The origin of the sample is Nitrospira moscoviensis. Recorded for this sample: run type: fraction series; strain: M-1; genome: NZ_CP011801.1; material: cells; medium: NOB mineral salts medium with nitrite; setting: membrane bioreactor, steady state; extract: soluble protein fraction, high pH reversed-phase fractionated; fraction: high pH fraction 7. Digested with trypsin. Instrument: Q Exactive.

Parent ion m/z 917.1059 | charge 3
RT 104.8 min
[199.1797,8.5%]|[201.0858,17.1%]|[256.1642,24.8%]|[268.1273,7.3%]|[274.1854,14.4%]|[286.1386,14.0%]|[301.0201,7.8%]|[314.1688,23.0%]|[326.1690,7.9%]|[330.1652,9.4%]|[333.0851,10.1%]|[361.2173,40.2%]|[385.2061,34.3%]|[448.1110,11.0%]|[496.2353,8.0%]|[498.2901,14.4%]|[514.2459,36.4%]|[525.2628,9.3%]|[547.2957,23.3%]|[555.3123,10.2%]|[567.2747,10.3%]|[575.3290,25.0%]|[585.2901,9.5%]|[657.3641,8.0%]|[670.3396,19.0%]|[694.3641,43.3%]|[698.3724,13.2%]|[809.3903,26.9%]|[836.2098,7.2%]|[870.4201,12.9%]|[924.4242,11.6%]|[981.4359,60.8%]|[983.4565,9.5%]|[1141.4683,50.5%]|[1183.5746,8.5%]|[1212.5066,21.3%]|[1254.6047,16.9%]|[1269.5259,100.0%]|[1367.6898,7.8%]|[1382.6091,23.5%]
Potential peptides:
  ALAELGDPSTLDALIGAC(cam)GDDFWSVR, very strong, 99%
Chemical formula: C120H185N31O41S
Share of listed intensity explained: 83%
Backbone bonds with an ion: 18 of 25
Assignments:
- y2 +VR, 274.1854
- y3 +S, 361.2173
- y4 +W, 547.2957
- y5 +F, 694.3641
- y6 +D, 809.3903
- y7 +D, 924.4242
- y8 +G, 981.4359
- y9 +C(cam), 1141.4683
- y10 +A, 1212.5066
- y11 +G, 1269.5259
- y12 +I, 1382.6091
- b3 +ALA, 256.1642
- b4 +E, 385.2061
- b5 +L, 498.2901
- b6 +G, 555.3123
- b7 +D, 670.3396
- b12, 1183.5746
- b13 +A, 1254.6047
- b14 +L, 1367.6898
- y18-NH3++, 983.4565
- int(AE), 201.0858
- int(LGD), 286.1386
- int(LAE), 314.1688
- int(TLD), 330.1652
- int(C(cam)GD), 333.0851
- int(C(cam)GDD), 448.1110
- int(PSTLD), 514.2459